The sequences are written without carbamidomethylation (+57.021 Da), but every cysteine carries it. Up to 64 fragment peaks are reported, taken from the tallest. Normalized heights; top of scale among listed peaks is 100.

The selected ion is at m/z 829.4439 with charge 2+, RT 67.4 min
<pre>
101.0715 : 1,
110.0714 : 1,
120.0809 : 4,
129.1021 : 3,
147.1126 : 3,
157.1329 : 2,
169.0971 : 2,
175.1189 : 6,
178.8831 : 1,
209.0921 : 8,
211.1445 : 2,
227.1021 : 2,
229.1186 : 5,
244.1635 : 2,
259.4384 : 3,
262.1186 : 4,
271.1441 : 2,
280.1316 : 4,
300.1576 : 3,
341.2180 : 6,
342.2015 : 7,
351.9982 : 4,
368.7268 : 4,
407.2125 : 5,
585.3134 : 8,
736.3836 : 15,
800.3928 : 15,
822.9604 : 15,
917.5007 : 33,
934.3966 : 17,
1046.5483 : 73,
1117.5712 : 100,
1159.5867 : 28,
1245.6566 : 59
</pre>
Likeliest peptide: LDLAQAESVSELVGAR [fairly confident, 90%]
Modifications: none
Elemental formula: C70H120N20O26
Calculated monoisotopic mass: 1656.8683 Da
Error: +3.0 ppm
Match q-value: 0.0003
Source protein: TrmE-type G domain-containing protein (CHLRE_16g681238v5, A0A2K3CVZ3)
Residues: 310-325
Observed mass: 1656.873 Da
Identified fragments:
- 175.1189: y1
- 917.5007: y9
- 1046.5483: y10
- 1117.5712: y11
- 1245.6566: y12
- 229.1186: b2
- 342.2015: b3
- 300.1576: int(DLA)
- 341.2180: int(LVGA)
- 101.0715: imm(Q)

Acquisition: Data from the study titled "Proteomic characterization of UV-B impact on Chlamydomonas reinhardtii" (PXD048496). Species: Chlamydomonas reinhardtii. Proteins were subjected to digestion with trypsin. Acquisition was done on Q Exactive HF.